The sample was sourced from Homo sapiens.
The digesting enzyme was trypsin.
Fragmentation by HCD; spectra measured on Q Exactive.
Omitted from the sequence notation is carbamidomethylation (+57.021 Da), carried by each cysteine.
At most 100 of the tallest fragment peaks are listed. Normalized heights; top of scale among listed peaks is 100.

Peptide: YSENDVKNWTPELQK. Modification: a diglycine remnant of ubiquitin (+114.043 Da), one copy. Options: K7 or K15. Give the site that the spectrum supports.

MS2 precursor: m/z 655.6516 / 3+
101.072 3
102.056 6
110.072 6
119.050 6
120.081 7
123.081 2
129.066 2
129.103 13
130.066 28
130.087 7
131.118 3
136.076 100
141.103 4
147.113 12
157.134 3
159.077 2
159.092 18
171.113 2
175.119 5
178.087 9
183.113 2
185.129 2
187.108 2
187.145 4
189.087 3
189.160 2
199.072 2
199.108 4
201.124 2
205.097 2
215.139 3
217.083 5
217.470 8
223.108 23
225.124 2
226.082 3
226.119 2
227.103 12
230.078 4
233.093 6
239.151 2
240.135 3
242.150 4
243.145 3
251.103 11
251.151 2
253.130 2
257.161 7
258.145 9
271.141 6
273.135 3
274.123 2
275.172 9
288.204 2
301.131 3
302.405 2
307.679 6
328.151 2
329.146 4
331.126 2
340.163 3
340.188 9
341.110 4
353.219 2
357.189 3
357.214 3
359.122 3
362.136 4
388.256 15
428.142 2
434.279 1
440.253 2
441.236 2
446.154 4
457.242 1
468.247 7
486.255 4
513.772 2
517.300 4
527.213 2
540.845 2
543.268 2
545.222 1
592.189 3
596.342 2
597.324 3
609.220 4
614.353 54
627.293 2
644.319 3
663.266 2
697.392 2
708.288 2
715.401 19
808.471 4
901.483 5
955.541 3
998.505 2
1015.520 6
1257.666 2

Site assignment: K7 (YSENDVK[GG]NWTPELQK). Modification at K7 explains y3 at 388.256, y5 at 614.353 and y6 at 715.401; modification at K15 does not.

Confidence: secure, 99%
Labelled peaks:
136.076 → imm. Y
614.353 → y5
223.108 → a2
715.401 → y6
159.092 → imm. W
388.256 → y3
129.103 → y1-H2O
147.113 → y1
227.103 → int PE
251.103 → b2
275.172 → y2
258.145 → y2-NH3
340.188 → int PEL
130.087 → y1-NH3
468.247 → int PELQ
257.161 → y2-H2O
233.093 → b2-H2O
1015.520 → y8
307.679 → y5 2+
102.056 → imm. E
217.083 → int SE
901.483 → y7
446.154 → int SEND
341.110 → int END-H2O
517.300 → y4
242.150 → int LQ
609.220 → b5
362.136 → b3-H2O
329.146 → int NDV
199.108 → int TP
230.078 → int ND
301.131 → int NW
101.072 → imm. Q
359.122 → int END
592.189 → b5-NH3
189.087 → int SE-CO
273.135 → int NW-CO
357.189 → int K[GG]N
644.319 → int K[GG]NWT
597.324 → y5-NH3
199.072 → int SE-H2O
441.236 → int TPEL
1257.666 → y9
697.392 → y6-H2O
998.505 → y8-NH3
708.288 → b6
543.268 → int K[GG]NW
596.342 → y5-H2O
331.126 → int SEN
171.113 → int TP-CO
328.151 → int TPE
457.242 → int DVK[GG]